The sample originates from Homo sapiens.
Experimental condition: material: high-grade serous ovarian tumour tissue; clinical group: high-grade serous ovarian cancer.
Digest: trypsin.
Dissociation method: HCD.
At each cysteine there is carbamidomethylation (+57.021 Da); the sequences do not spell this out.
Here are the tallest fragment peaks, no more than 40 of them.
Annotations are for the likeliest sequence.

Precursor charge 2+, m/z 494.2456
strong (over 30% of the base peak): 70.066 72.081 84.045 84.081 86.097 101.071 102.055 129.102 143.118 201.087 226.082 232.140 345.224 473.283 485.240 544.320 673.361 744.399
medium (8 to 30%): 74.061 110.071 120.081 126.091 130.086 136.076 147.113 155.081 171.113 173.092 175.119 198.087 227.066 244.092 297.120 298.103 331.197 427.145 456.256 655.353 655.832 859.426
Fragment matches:
ion	m/z
y1 +R	175.119
y2 +G	232.140
y3 +L	345.224
y4 +Q	473.283
y5 +A	544.320
y6 +E	673.361
y7 +A	744.399
y8 +D	859.426
b2 +QD	244.092
y4-NH3	456.256
y6-H2O	655.353
b2-H2O	226.082
b2-NH3	227.066
b3-H2O	297.120
b3-NH3	298.103
b4-NH3	427.145
a1	101.071
precursor-H2O++	485.240
internal LG-CO	143.118
internal LG	171.113
internal AE-CO	173.092
internal AE	201.087
imm. E-H2O	84.045
imm. L/I	86.097
imm. E	102.055
Assignment: QDAEAQLGR
Match probability: 0.99
Chemical formula: C39H66N14O16 | Matched intensity: 74% | Backbone bonds with an ion: 8 of 8 | Taxon: Homo sapiens | Stretches of unproven order: none